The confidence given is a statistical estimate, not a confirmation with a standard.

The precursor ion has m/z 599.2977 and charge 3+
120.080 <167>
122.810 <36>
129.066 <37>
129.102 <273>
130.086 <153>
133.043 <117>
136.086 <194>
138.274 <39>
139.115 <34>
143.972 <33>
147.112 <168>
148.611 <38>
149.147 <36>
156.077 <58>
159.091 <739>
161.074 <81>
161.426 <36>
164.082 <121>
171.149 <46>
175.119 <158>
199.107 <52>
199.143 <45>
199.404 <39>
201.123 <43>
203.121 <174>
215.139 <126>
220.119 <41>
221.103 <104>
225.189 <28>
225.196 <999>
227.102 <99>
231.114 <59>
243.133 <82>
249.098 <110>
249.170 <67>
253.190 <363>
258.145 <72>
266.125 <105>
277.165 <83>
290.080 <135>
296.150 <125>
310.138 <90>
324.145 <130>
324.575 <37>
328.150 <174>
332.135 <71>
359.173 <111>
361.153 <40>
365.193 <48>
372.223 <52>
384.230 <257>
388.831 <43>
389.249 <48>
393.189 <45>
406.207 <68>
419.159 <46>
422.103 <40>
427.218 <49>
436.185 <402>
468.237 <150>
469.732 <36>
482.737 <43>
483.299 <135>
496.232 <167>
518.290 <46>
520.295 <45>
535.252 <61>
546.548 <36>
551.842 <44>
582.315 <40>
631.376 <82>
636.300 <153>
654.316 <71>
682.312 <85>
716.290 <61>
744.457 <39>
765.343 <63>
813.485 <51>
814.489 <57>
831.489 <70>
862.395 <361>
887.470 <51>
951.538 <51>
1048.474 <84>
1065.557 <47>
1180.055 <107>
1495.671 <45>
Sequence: [Delta:H(2)C(2)]-LIMVQHWPETVC[Carbamidomethyl]EK
Confidence in the match: 0.90
PTMs: an acetaldehyde adduct on the N-terminus and carbamidomethylation on C12 | Calculated mass: 1794.8797 Da | Share of listed intensity explained: 64% | Bonds covered: 10 of 13 | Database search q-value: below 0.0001 | Neutral mass: 1794.871 Da | Order not fixed by the main ion series: L1-I2, Q5-H6, C12-E13
Peak labels: y1 +K (147.112), y3 +C[Carbamidomethyl]E (436.185), y4 +V (535.252), y5 +T (636.300), y6 +E (765.343), y7 +P (862.395), y8 +W (1048.474), b2 +[Delta:H(2)C(2)]-LI (253.190), b3 +M (384.230), b4 +V (483.299), y1-H2O (129.102), y1-NH3 (130.086), y2-H2O (258.145), y3-NH3 (419.159), y5-NH3++ (310.138), a2 (225.196), int. PE-CO (199.107), int. TV (201.123), int. MV-CO (203.121), int. PE (227.102), int. MV (231.114), int. QH (266.125), int. C[Carbamidomethyl]E (290.080), int. HW-CO (296.150), int. HW (324.145), int. PET (328.150), int. MVQ (359.173), int. TVC[Carbamidomethyl] (361.153), int. VQH (365.193), int. PETV (427.218), int. MVQH (496.232), int. PETVC[Carbamidomethyl]E (716.290), imm C(cam) (133.043), imm W (159.091)

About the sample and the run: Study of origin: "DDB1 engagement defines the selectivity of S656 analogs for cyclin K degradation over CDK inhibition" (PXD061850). The sample was taken from Homo sapiens. Experimental condition: strain: OCI-AML5; material: cells. Proteolysis was carried out with trypsin. Instrument = Q Exactive HF; fragmentation = HCD.